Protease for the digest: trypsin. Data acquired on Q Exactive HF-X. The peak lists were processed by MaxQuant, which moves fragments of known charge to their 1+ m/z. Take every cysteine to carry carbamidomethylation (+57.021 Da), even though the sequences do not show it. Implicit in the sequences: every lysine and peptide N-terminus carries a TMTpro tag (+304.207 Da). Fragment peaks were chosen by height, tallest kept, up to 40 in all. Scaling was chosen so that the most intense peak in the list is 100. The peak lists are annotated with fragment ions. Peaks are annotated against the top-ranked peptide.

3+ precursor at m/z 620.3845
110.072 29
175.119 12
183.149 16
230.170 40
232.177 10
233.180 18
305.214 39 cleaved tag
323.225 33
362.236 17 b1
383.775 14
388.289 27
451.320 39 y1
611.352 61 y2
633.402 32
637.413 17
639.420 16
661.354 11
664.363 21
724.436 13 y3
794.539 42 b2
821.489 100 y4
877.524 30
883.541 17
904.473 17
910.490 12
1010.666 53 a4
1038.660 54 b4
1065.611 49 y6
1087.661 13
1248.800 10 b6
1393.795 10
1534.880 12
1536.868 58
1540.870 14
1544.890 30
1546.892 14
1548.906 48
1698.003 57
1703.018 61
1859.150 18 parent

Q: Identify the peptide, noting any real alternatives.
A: GKPFPICK
Probability: 99%

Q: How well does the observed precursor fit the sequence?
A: With a calculated m/z of 620.3846, the error comes to -0.2 ppm.

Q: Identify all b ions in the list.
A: b1, b2, b4 and b6.